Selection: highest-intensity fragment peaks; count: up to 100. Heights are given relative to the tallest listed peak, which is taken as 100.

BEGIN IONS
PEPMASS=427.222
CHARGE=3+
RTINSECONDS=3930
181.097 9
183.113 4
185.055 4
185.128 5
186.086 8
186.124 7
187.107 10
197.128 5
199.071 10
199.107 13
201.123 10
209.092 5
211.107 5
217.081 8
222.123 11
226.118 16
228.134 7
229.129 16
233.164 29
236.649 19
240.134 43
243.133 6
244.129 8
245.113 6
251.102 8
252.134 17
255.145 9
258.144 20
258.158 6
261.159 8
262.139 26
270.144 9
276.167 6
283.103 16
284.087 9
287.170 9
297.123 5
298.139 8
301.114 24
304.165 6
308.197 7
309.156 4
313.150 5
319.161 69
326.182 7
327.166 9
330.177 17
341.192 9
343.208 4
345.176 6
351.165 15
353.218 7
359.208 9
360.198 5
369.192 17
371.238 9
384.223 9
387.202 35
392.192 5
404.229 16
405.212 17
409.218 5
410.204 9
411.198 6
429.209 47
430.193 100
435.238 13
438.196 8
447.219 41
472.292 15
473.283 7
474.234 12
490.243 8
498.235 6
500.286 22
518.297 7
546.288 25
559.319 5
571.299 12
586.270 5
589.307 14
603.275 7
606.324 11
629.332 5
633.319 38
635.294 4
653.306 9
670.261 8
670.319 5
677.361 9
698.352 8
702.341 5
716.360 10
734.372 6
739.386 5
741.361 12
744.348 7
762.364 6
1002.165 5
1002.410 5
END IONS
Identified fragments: y2 +DK at 262.139; y3 +G at 319.161; y4 +Q at 447.219; y5 +V at 546.288; y6 +S at 633.319; y7 +E at 762.364; b2 +EK at 258.144; b3 +F at 405.212; b4 +I at 518.297; b6 +ES at 734.372; y2-H2O at 244.129; y2-NH3 at 245.113; y4-H2O at 429.209; y4-NH3 at 430.193; y7-H2O at 744.348; b2-H2O at 240.134; b3-H2O at 387.202; b4-H2O at 500.286; b5-H2O at 629.332; b6-H2O at 716.360; int. QG at 186.086; int. SV at 187.107; int. ES-H2O at 199.071; int. ES at 217.081; int. VQ at 228.134; int. FI-CO at 233.164; int. IE at 243.133; int. FI at 261.159; int. QGD at 301.114
Possible identities: {"EKFIESVQGDK": "very high, 99%"}
PTMs: none | Calculated monoisotopic mass: 1278.6456 Da | Matched intensity: 51% | Backbone bonds with an ion: 8 of 10 | Taxon: Chlorobaculum tepidum | Neutral mass: 1278.644 Da | Order taken from the database: E1-K2, D10-K11

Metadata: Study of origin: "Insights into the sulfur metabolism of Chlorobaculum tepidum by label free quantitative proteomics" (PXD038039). Sample origin: Chlorobaculum tepidum TLS. The sample: material: whole cell lysate; time: 40 hours post incubation. Proteins were subjected to digestion with trypsin. Ion dissociation was performed by HCD.